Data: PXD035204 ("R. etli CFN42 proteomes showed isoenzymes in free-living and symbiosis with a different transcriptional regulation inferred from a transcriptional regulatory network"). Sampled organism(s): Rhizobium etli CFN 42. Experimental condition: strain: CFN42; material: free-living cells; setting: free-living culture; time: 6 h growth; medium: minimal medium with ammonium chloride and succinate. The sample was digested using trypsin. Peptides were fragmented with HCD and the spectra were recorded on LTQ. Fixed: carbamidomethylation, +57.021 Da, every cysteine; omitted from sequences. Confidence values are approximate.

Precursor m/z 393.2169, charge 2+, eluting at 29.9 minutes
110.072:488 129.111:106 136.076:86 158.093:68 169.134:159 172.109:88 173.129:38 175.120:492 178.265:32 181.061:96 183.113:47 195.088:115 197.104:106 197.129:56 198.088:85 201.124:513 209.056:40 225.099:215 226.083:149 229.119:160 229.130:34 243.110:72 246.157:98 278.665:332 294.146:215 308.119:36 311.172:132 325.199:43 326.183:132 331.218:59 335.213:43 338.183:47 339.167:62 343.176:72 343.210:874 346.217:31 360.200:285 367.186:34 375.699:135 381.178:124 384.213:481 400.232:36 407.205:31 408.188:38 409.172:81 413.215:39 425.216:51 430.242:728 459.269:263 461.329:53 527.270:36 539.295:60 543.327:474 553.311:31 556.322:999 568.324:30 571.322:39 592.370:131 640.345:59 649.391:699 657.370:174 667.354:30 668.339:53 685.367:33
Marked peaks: {"y1 +R": 175.12, "y2 +A": 246.16, "y3 +P": 343.21, "y4 +S": 430.24, "y5 +L": 543.33, "y6 +N": 657.37, "b2 +QN": 243.11, "y1-17": 158.09, "y2-17": 229.13, "y3-18": 325.20, "y3-17": 326.18, "y4-17": 413.22, "y6-17": 640.35, "b2-18": 225.10, "b2-17": 226.08, "b3-18": 338.18, "b3-17": 339.17, "b4-18": 425.22, "p-18^2": 384.21}
Top hit: QNLSPAR (firm)
Modified residues: none
Calculated mass: 784.4192 Da
Matched intensity: 40%
Cleavages seen: 6 of 6
Protein: Transketolase (tkt, Q2K4I5)
Residues: 508-514
Residues the ladder does not order: none